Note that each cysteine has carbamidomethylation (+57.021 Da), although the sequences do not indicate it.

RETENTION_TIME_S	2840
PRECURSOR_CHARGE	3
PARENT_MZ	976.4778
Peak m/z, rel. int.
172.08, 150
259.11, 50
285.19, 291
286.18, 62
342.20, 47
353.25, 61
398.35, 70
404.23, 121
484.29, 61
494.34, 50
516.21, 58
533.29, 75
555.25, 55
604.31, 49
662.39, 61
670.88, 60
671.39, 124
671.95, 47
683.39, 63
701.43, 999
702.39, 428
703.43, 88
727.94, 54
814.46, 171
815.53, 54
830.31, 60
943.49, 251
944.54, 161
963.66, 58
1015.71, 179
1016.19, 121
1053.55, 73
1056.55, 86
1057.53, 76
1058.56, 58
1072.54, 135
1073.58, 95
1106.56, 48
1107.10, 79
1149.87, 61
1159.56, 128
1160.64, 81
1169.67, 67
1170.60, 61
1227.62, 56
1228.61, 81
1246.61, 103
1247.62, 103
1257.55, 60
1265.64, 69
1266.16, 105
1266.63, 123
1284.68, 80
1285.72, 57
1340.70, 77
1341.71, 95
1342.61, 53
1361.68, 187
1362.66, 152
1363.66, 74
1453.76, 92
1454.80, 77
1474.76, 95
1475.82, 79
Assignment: GNLLGFDQHMNLLLDSSEEIPAEGEAK
How sure: confident
Could also be: n/a
Elemental formula: C126H199N33O45S; Calculated monoisotopic mass: 2926.4019 Da; Mass error: +3.3 ppm; Bonds covered: 16 of 26; Protein match: Putative snRNP Sm-like protein (Nmar_0221, A9A2Y9); Position in protein: 30-56; Taxon: Nitrosopumilus maritimus; Precursor neutral mass: 2926.412 Da
Fragment ions:
  404.23 y4+
  533.29 y5+
  604.31 y6+
  701.43 y7+
  814.46 y8+
  943.49 y9+
  1072.54 y10+
  1159.56 y11+
  1246.61 y12+
  1361.68 y13+
  1474.76 y14+
  1265.64 y23++
  172.08 b2+
  285.19 b3+
  398.35 b4+
  1227.62 b11+
  1340.70 b12+
  670.88 b12++
  1453.76 b13+
  516.21 y5-NH3+
  683.39 y7-H2O+
  702.39 y7+ isotope
  815.53 y8+ isotope
  944.54 y9+ isotope
  1073.58 y10+ isotope
  1160.64 y11+ isotope
  1362.66 y13+ isotope
  1454.80 b13+ isotope
  1475.82 y14+ isotope

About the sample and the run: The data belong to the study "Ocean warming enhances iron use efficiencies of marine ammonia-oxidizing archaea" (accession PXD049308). The biological material was derived from Nitrosopumilus maritimus SCM1. Sample details: strain: SCM1; material: whole cells; medium: trace metal clean medium with 1 mM ammonia. Peptides were produced with trypsin as the protease. The spectra were recorded on Orbitrap Fusion. MS2 resolution: low (0.5 m/z tolerance).